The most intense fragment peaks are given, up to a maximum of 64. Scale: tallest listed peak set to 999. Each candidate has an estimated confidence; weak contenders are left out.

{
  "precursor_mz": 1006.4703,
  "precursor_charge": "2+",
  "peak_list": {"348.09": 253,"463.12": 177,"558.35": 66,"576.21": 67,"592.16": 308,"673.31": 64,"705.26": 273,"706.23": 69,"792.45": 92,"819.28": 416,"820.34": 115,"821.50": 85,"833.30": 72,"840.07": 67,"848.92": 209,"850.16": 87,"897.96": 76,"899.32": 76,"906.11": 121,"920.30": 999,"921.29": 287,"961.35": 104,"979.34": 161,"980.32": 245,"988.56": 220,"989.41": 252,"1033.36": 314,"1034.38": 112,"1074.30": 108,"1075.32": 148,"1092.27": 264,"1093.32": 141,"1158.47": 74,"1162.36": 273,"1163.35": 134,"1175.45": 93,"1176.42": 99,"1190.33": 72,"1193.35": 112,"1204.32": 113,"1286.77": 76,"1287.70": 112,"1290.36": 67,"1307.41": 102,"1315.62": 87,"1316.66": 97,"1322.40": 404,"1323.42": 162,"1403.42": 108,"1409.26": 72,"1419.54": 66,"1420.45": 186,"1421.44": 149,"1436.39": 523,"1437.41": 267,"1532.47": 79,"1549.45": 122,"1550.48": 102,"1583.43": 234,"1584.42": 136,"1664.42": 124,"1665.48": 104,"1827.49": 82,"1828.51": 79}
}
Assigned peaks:
y2 +YR[+10.0083] 348.09
y3 +D 463.12
y4 +E 592.16
y5 +L 705.26
y6 +N 819.28
y7 +T 920.30
y8 +I 1033.36
y9 +E 1162.36
y10 +C[+57.0215] 1322.40
y11 +N 1436.39
y12 +F 1583.43
y12²⁺ 792.45
y13²⁺ +L 848.92
b5 576.21
b8 +NC[+57.0215]E 979.34
b9 +I 1092.27
b10 +T 1193.35
b11 +N 1307.41
b12 +L 1420.45
b13 +E 1549.45
b14 +D 1664.42
b15 +Y 1827.49
y11-NH3 1419.54
b5-H2O 558.35
b6-NH3 673.31
b7-NH3 833.30
b8-H2O 961.35
b9-H2O 1074.30
b9-NH3 1075.32
b10-H2O 1175.45
b10-NH3 1176.42
b11-NH3 1290.36
b12-NH3 1403.42
b13-NH3 1532.47
y5+i 706.23
y6+i 820.34
y7+i 921.29
y8+i 1034.38
b9+i 1093.32
y9+i 1163.35
y10+i 1323.42
b12+i 1421.44
y11+i 1437.41
b13+i 1550.48
y12+i 1584.42
b14+i 1665.48
b15+i 1828.51
What it could be: {"SLDLFNC[+57.0215]EITNLEDYR[+10.0083]": 0.99}
Modifications: carbamidomethylation on C7 and a heavy SILAC label on R16
Molecular formula: C80[13C]6H132N18[15N]4O31S
Monoisotopic mass: 2010.9232 Da
Precursor error: +1.4 ppm
Matched intensity: 82%
Taxon: Homo sapiens
Precursor neutral mass: 2010.926 Da

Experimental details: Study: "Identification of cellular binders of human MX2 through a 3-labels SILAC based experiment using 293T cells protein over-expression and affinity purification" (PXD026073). Species of origin: Homo sapiens. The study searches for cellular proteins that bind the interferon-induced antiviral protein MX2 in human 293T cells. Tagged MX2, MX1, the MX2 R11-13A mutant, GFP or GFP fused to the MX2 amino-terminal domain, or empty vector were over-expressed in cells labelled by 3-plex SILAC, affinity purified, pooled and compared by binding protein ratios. The sample: strain: 293T; material: cell lysate; extract: streptavidin affinity purification. Proteins were digested with trypsin. Instrument: LTQ Orbitrap Velos. Fragment m/z values are accurate only to about 0.5.